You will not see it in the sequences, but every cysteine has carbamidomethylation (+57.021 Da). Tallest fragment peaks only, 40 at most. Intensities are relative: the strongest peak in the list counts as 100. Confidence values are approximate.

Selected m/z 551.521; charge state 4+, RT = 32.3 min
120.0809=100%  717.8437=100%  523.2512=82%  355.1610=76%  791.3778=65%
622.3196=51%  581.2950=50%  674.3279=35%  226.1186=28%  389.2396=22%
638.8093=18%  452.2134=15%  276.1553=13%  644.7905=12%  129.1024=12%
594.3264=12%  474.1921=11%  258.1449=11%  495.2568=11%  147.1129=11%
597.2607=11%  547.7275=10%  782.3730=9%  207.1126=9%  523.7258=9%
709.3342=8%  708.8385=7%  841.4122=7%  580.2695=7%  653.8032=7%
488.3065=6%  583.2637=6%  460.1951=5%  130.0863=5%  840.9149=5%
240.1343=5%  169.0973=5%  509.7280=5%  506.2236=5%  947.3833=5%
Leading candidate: PQEPAVFSADYRGCHVLEK
Est. probability: 0.99
Chemical formula: C97H147N27O30S | Monoisotopic mass: 2202.0528 Da | Explained intensity: 88% | Bond coverage: 13 of 18 | Precursor neutral mass: 2202.055 Da
Peak assignments:
120.0809=100% [immonium F]  717.8437=100% [y12²⁺]  523.2512=82% [b5]  355.1610=76% [b3]  791.3778=65% [y13²⁺]
622.3196=51% [b6]  581.2950=50% [y9²⁺]  674.3279=35% [y11²⁺]  226.1186=28% [b2]  389.2396=22% [y3]
638.8093=18% [y10²⁺]  452.2134=15% [b4]  276.1553=13% [y2]  644.7905=12% [none]  129.1024=12% [y1-H2O]
594.3264=12% [a6]  474.1921=11% [none]  258.1449=11% [y2-H2O]  495.2568=11% [a5]  147.1129=11% [y1]
597.2607=11% [none]  547.7275=10% [none]  782.3730=9% [y13-H2O²⁺]  207.1126=9% [none]  523.7258=9% [none]
709.3342=8% [y12-NH3²⁺]  708.8385=7% [y12-H2O²⁺]  841.4122=7% [y14²⁺ isotope]  580.2695=7% [none]  653.8032=7% [none]
488.3065=6% [y4]  583.2637=6% [none]  460.1951=5% [none]  130.0863=5% [y1-NH3]  840.9149=5% [y14²⁺]
240.1343=5% [none]  169.0973=5% [internal-PA]  509.7280=5% [none]  506.2236=5% [b5-NH3]  947.3833=5% [none]

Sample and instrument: Dissociation method: HCD. The sample consists of synthetic peptides.